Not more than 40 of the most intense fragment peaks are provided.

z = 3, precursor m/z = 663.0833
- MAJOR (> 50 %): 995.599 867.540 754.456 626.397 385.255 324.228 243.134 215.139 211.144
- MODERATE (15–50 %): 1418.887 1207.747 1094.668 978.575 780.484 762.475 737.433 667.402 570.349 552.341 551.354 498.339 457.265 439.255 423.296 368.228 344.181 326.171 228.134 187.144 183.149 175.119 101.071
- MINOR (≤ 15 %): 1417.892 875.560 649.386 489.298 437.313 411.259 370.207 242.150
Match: LETILPLLVQLQQLPIR - firm
PTMs: none
Theoretical neutral mass: 1986.2241 Da
Explained intensity: 96%
Bond coverage: 14 of 16
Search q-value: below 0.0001
From protein: Lysine-specific demethylase 5 (Kdm5, Q9VMJ7)
Location: 1359-1375
Measured neutral mass: 1986.228 Da
Ions assigned: 385.255 is y_3, 754.456 is y_6, 867.540 is y_7, 995.599 is y_8, 215.139 is a_2, 324.228 is int(ILP), 211.144 is int(LP), 626.397 is y_5, 243.134 is b_2, 498.339 is y_4, 183.149 is int(LP-CO), 326.171 is b_3-H2O, 1094.668 is y_9, 344.181 is b_3, 175.119 is y_1, 439.255 is b_4-H2O, 101.071 is immonium Q, 978.575 is y_8-NH3, 368.228 is y_3-NH3, 457.265 is b_4, 228.134 is int(VQ), 423.296 is int(PLLV), 762.475 is b_7-H2O, 552.341 is b_5-H2O, 780.484 is b_7, 1207.747 is y_10, 737.433 is y_6-NH3, 551.354 is int(PLLVQ), 667.402 is b_6, 570.349 is b_5, 1418.887 is y_12 M+1, 242.150 is int(QL), 1417.892 is y_12, 437.313 is int(ILPL), 370.207 is int(QLQ), 875.560 is b_8-H2O, 649.386 is b_6-H2O

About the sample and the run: Sampled organism(s): Drosophila melanogaster. The proteins were cleaved with trypsin. Fragmentation was carried out by HCD, with Q Exactive as the instrument.